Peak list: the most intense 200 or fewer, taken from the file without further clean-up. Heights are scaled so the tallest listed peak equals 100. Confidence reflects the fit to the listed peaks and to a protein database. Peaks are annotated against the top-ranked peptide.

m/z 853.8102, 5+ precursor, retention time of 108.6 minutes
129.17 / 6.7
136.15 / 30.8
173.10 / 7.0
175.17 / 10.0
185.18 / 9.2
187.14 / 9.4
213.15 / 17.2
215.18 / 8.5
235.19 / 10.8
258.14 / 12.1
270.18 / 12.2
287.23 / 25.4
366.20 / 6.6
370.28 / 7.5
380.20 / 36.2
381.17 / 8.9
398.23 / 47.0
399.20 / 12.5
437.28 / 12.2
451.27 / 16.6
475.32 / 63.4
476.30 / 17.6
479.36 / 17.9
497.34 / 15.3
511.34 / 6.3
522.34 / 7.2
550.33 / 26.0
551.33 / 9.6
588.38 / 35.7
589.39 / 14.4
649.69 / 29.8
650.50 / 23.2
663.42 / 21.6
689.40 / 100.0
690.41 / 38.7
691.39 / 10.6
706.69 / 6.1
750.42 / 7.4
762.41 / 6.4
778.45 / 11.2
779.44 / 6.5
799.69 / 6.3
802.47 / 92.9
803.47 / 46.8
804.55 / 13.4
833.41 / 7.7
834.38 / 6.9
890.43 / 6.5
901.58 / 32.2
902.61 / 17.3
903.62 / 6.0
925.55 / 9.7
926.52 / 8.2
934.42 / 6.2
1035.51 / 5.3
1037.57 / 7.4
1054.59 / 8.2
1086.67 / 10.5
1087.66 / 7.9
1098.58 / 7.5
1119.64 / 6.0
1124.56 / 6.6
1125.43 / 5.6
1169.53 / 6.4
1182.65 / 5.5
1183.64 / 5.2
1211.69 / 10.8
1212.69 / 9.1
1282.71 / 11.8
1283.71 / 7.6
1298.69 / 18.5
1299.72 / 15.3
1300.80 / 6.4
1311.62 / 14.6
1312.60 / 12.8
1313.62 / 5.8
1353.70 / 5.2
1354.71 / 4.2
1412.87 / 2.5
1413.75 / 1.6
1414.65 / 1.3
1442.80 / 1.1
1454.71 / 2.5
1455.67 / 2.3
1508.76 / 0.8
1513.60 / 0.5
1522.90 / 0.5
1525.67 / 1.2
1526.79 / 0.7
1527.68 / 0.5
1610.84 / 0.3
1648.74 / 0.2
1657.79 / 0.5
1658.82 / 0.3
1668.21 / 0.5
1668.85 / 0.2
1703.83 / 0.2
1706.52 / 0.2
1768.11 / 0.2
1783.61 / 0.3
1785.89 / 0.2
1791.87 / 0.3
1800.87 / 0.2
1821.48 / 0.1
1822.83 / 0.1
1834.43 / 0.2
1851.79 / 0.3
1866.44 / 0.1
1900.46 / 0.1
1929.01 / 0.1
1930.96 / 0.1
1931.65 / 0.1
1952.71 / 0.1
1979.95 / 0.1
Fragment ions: 175.17: y1 +R, 475.32: y4 +GNE, 588.38: y5 +I, 689.40: y6 +T, 802.47: y7 +I, 901.58: y8 +V, 1086.67: y10 +GQ, 1298.69: y12 +PD, 706.69: y13^2 +L, 1124.56: y20^2, 1211.69: y22^2 +SS, 380.20: b3 +LCY, 479.36: b4 +V, 550.33: b5 +A, 663.42: b6 +L, 778.45: b7 +D, 925.55: b8 +F, 1054.59: b9 +E, 1182.65: b10 +Q, 1311.62: b11 +E, 1930.96: b18, 287.23: y2-17, 1037.57: b9-17, 522.34: a5, 451.27: a4 or y8^2, 136.15: immonium Y, 381.17: b3 isotope, 476.30: y4 isotope, 551.33: b5 isotope, 589.39: y5 isotope, 690.41: y6 isotope, 779.44: b7 isotope, 803.47: y7 isotope, 902.61: y8 isotope, 1087.66: y10 isotope, 1299.72: y12 isotope, 1312.60: b11 isotope
Best match: LCYVALDFEQEMATAASSSSLEKSYELPDGQVITIGNER
Confidence in the match: confident, 99%
Modifications: none; Formula: C184H290N46O66S2; Mass error: -1.1 ppm; Share of listed intensity explained: 65%; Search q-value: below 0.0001; Observed mass: 4264.015 Da; Residues whose order the peaks leave open: L1-Y3, M12-S17, S20-E26, P28-D29, G30-Q31, G36-E38

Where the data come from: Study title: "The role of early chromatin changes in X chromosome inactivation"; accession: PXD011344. The sample is from Mus musculus. Nuclear extracts, anti-FLAG M2 magnetic bead IP, on-bead trypsin/LysC digestion, C18 StageTip desalting; nano-LC on 50 cm C18 column, 100 min gradient, Orbitrap Fusion with HCD fragmentation and ion trap MS2; label-free quantification. The sample: strain: TX1072 female embryonic stem cell line or derived clone; material: embryonic stem cell nuclear extract; extract: anti-FLAG immunoprecipitation, on-bead digest. Peptides were produced with trypsin as the protease. Mass spectrometer: Orbitrap Fusion. Fragmentation method: HCD. Fragment masses are of low resolution, good to about 0.5 m/z.